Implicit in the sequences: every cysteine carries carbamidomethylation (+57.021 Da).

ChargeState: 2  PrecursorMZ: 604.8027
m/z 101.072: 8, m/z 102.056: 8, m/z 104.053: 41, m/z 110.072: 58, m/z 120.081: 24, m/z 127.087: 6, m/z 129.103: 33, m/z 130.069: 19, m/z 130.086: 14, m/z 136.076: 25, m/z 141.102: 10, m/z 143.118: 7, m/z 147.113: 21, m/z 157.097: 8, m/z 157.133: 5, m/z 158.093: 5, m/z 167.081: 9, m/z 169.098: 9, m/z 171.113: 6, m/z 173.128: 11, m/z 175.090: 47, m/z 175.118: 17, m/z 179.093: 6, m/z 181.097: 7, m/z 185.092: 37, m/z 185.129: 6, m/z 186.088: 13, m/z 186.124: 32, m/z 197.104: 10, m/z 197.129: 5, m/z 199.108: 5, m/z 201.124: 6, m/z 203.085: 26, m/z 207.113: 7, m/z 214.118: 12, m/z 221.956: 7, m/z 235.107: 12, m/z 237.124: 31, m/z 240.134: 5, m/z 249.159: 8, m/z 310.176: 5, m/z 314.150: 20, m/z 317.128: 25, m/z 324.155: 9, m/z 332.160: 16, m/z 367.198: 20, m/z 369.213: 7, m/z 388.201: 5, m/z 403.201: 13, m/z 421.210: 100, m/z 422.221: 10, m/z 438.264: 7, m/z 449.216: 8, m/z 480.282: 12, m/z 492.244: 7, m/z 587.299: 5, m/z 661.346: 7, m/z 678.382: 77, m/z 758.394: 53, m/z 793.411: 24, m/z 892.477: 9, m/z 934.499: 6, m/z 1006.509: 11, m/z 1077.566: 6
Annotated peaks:
y1 147.113
y2 310.176
y3 367.198
y4 480.282
y6 678.382
y7 793.411
y8 892.477
y10 1077.566
b2 203.085
b3 317.128
y1-H2O 129.103
y1-NH3 130.086
y7-H2O++ 388.201
a2 175.090
int(PTIG) 369.213
imm(M) 104.053
imm(Y) 136.076
ID: MANVDPTIGYK
ID confidence: 0.99
Calculated mass: 1207.5907 Da; Matched intensity: 37%; Bond coverage: 9 of 10; Protein's organism: Homo sapiens; Precursor neutral mass: 1207.591 Da; Order not fixed by the main ion series: P6-T7

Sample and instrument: Biological source: Homo sapiens. Recorded for this sample: material: liver tissue; method: LC-MS/MS, Q Exactive HF. For these spectra the fragmentation method was HCD.